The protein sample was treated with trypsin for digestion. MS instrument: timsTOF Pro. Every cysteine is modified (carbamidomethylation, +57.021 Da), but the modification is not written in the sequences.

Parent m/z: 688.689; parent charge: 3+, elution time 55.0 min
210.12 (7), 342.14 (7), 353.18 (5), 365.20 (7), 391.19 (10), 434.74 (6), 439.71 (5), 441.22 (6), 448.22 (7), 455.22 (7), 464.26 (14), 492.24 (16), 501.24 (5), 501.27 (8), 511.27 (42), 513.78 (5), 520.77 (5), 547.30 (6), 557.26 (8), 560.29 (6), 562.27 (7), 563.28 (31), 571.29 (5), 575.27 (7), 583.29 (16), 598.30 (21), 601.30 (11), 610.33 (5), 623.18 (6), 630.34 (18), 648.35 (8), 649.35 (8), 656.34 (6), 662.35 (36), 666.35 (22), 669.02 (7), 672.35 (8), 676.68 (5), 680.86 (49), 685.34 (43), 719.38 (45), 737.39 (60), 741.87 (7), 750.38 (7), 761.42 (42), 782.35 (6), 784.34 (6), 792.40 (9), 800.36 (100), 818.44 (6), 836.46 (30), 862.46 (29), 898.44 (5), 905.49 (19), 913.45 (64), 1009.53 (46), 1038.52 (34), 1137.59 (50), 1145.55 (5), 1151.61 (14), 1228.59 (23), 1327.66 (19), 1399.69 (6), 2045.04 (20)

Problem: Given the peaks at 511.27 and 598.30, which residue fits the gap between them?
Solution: Measured gap 87.03 versus residue mass 87.03: a match to serine (S).

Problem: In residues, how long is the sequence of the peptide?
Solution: Peptide length = 19 residues.

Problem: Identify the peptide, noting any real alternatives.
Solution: HVQVTTAVSDLLDSSHQAR (firm, 99%)

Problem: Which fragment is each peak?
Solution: y4 511.27, y5 598.30, y6 685.34, y7 800.36, y8 913.45, y9^2 513.78, y10^2 571.29, y11 1228.59, y12 1327.66, y14^2 750.38, b3 365.20, b4 464.26, b6 666.35, b7 737.39, b8 836.46, b10 1038.52, b11 1151.61, y7-H2O 782.35, y8-H2O^2 448.22, y10-H2O^2 562.27, y14-NH3^2 741.87, y15-NH3^2 792.40, b5-H2O 547.30, b6-H2O 648.35, b7-H2O 719.38, b8-H2O 818.44, b9-H2O 905.49

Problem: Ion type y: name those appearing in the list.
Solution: y4, y5, y6, y7, y8, y9, y10, y11, y12 and y14.

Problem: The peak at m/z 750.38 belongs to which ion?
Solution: Ion: y14^2. m/z: 750.38. Corresponds to the last 14 residues (TAVSDLLDSSHQAR), charge 2+.